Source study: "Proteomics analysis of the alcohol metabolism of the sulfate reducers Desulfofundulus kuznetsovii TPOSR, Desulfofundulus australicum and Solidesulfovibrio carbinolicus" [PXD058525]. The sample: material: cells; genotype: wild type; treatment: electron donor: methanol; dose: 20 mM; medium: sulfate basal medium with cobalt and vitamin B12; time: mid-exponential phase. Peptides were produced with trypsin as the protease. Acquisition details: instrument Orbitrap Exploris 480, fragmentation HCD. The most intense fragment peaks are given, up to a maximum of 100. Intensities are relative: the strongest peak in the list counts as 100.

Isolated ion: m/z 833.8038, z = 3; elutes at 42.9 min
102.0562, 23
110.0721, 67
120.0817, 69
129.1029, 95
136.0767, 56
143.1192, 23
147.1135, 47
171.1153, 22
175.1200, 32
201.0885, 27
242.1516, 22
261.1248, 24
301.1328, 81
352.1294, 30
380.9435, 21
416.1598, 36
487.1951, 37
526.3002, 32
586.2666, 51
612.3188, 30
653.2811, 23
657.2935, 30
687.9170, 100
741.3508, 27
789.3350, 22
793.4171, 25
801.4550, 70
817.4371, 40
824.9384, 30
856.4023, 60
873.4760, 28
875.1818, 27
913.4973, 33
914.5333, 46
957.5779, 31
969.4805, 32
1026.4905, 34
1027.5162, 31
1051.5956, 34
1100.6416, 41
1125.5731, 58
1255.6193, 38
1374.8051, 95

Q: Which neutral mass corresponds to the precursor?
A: 2498.390 Da, found by subtracting 1.00728 from the m/z and multiplying the difference by 3.

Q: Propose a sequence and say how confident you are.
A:
- YHDAVAQAIGVPILHIGDAVAAAVK (prob. 0.99)

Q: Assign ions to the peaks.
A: 110.07 immonium H | 129.10 y1-H2O | 136.08 immonium Y | 143.12 int(AV-CO) | 147.11 y1 | 171.12 int(AV) | 242.15 int(AVA) | 301.13 b2 | 416.16 b3 | 487.20 b4 | 526.30 y11²⁺ | 586.27 b5 | 657.29 b6 | 687.92 y14²⁺ | 793.42 b15²⁺ | 801.46 y9 | 856.40 b8 | 914.53 y10 | 957.58 y20²⁺ | 969.48 b9 | 1026.49 b10 | 1051.60 y11 | 1125.57 b11 | 1374.81 y14

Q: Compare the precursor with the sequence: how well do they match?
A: We calculate m/z 833.7955, so the error is +10.0 ppm.